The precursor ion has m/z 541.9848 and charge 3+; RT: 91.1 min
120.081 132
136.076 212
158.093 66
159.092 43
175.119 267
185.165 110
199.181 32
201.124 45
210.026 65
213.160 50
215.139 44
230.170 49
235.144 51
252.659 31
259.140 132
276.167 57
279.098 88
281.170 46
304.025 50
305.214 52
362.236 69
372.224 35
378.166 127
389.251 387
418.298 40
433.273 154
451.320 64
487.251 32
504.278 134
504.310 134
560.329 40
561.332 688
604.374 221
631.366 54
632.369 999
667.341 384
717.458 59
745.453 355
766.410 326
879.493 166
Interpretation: (tmtpro)-GAAGALLVYDITR
ID confidence: high, 99%
Precursor error: +0.6 ppm
Explained intensity: 88%
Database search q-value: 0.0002
Neutral mass: 1622.933 Da
Peak identities:
136.076 imm(Y)
158.093 y1-NH3
175.119 y1
185.165 internal-LV-CO
213.160 internal-LV
215.139 internal-IT
259.140 y2-NH3
276.167 y2
279.098 internal-YD
305.214 cleaved tag
362.236 b1
372.224 y3-NH3
378.166 internal-VYD
389.251 y3
433.273 b2
487.251 y4-NH3
504.278 y4
504.310 b3
561.332 b4
604.374 a5
632.369 b5
667.341 y5
717.458 a6
745.453 b6
766.410 y6
879.493 y7

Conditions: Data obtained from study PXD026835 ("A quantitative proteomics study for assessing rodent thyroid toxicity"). Sample: Rattus norvegicus. The sample: strain: Wistar (RjHan:WI), male; material: liver; fraction: 1. Digestion: trypsin. The spectra come from Q Exactive HF, and fragmentation was by HCD.